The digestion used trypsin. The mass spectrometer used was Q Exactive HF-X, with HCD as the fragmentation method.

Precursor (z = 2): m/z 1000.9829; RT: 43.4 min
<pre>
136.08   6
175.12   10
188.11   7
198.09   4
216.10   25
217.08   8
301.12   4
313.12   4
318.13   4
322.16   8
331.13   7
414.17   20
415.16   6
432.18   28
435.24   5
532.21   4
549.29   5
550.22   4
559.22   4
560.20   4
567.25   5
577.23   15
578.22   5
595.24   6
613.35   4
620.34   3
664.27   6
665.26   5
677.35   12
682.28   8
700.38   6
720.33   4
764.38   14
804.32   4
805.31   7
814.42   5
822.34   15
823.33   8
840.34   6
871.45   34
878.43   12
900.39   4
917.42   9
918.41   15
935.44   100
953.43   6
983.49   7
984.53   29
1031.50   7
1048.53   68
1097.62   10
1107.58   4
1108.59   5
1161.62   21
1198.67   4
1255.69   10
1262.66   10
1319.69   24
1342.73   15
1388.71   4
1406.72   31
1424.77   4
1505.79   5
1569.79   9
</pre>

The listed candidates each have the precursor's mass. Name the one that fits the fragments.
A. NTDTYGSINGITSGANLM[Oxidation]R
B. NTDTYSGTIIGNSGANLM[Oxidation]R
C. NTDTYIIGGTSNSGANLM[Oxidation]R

B.

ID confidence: confident, 99%
Peak annotations: 136.08 Y immonium, 175.12 y1, 188.11 a2, 198.09 b2-H2O, 216.10 b2, 217.08 int TD, 313.12 b3-H2O, 318.13 int TDT, 322.16 y2, 331.13 b3, 414.17 b4-H2O, 415.16 b4-NH3, 432.18 b4, 435.24 y3, 549.29 y4, 567.25 a5, 577.23 b5-H2O, 595.24 b5, 613.35 y6-CH4SO, 664.27 b6-H2O, 665.26 b6-NH3, 677.35 y6, 682.28 b6, 700.38 y7-CH4SO, 764.38 y7, 814.42 y8-CH4SO, 822.34 b8-H2O, 823.33 b8-NH3, 840.34 b8, 871.45 y9-CH4SO, 878.43 y8, 935.44 y9, 953.43 b9, 984.53 y10-CH4SO, 1031.50 y10-NH3, 1048.53 y10, 1097.62 y11-CH4SO, 1161.62 y11, 1198.67 y12-CH4SO, 1255.69 y13-CH4SO, 1262.66 y12, 1319.69 y13, 1342.73 y14-CH4SO, 1388.71 y14-H2O, 1406.72 y14, 1505.79 y15-CH4SO, 1569.79 y15